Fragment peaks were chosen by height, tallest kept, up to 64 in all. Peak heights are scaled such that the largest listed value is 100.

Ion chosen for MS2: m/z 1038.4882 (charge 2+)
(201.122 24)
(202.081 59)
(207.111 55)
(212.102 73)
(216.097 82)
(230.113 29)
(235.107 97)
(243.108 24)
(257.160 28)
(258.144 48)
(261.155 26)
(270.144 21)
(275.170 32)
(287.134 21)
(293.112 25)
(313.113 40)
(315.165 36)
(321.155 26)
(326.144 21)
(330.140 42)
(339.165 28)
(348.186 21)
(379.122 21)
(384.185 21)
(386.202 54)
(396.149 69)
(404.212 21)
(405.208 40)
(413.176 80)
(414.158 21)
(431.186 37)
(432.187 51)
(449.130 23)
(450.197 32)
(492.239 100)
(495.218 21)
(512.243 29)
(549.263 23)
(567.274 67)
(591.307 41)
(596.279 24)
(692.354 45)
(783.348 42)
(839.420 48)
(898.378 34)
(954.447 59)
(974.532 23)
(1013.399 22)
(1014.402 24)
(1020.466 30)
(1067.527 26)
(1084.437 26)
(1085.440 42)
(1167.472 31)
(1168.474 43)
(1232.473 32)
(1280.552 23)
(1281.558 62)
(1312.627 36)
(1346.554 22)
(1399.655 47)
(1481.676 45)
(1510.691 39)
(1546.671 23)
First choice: YASQVQSGSTIDFTVSGSNK
Confidence in the match: 99%
PTMs: none; Matched intensity: 37%; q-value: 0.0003; Taxon: Flavobacterium johnsoniae
Matched peaks: y(5) at 492.239 | b(2) at 235.107 | y(9) at 954.447 | a(2) at 207.111 | internal-ASQV at 386.202 | b(4)-H2O at 432.187 | y(8) at 839.420 | y(14) at 1399.655 | y(7) at 692.354 | y(6) at 591.307 | y(4) at 405.208 | y(15)-NH3 at 1510.691 | internal-SQV at 315.165 | y(13) at 1312.627 | b(4) at 450.197 | y(2) at 261.155 | y(10) at 1067.527 | b(5) at 549.263 | internal-ASQ at 287.134 | y(3) at 348.186
Probably co-isolated: SNQTVSLIM(+15.99)ADDSEYEQK/2 at m/z 1037.46, with b(2) at 202.081 | y(2) at 275.170 | b(3) at 330.140 | y(3) at 404.212 | b(4) at 431.186 | y(4) at 567.274 | y(6) at 783.348 | y(7) at 898.378 | y(8) at 1013.399 | y(9) at 1084.437

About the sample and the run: This sample is of Flavobacterium johnsoniae UW101 origin. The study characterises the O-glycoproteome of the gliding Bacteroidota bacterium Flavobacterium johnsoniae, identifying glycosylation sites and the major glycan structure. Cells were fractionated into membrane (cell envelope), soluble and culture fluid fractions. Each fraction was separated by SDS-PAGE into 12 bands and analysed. Digestion of the proteins employed trypsin. Instrument for these spectra: Orbitrap Fusion Lumos.